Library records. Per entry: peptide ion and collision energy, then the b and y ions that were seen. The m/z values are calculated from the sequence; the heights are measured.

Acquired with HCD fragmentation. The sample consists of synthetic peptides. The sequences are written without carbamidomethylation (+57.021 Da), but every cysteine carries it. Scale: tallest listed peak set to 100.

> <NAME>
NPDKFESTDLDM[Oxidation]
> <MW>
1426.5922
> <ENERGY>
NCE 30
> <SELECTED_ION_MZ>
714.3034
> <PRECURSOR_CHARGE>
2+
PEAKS
166.053,81.01[y1] 212.103,8.00[b2] 281.080,100.00[y2] 327.130,4.00[b3] 394.164,13.00[y3]
455.225,10.00[b4] 509.191,6.00[y4] 517.725,13.00[b9 2+] 602.293,12.00[b5] 631.780,10.00[b11 2+]
657.282,9.00[y11 2+] 697.271,7.00[y6] 731.336,16.00[b6] 818.368,6.00[b7] 919.416,6.00[b8]
1034.443,21.00[b9] 1147.527,11.00[b10] 1262.554,16.00[b11]
//

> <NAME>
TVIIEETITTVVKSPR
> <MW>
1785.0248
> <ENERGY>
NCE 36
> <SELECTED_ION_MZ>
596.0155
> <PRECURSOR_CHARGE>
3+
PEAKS
175.119,6.00[y1] 201.123,77.00[b2] 272.172,10.00[y2] 314.207,17.00[b3] 359.204,20.00[y3]
393.745,4.00[y7 2+] 444.269,14.00[y8 2+] 487.299,23.00[y4] 500.811,5.00[y9 2+] 551.335,10.00[y10 2+]
586.367,37.01[y5] 615.856,9.00[y11 2+] 680.378,18.99[y12 2+] 685.436,26.00[y6] 736.920,12.00[y13 2+]
786.483,42.99[y7] 793.462,5.00[y14 2+] 887.531,100.00[y8] 1000.615,32.01[y9] 1101.663,27.00[y10]
1230.705,15.00[y11] 1359.748,14.00[y12]
//

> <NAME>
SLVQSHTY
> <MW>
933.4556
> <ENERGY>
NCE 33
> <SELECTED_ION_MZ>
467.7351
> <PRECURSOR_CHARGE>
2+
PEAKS
182.081,40.99[y1] 201.123,100.00[b2] 283.129,12.00[y2] 300.192,5.00[b3] 367.677,8.00[y6 2+]
420.188,41.99[y3] 424.219,27.00[y7 2+] 507.220,38.99[y4] 515.282,5.00[b5] 635.278,34.01[y5]
734.347,77.98[y6]
//

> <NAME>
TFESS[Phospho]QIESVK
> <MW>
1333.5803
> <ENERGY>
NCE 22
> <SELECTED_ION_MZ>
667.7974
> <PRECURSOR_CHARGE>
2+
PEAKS
147.113,24.00[y1] 246.181,11.00[y2] 249.123,100.00[b2] 333.213,49.00[y3] 378.166,46.00[b3]
462.256,31.01[y4] 465.198,9.00[b4] 479.218,7.00[y8 2+] 543.739,22.00[y9 2+] 575.340,11.00[y5]
617.274,24.00[y10 2+] 703.398,6.00[y6] 870.397,16.00[y7] 873.339,8.00[b7] 957.429,62.01[y8]
1002.382,12.00[b8] 1086.471,52.00[y9] 1188.482,14.00[b10]
//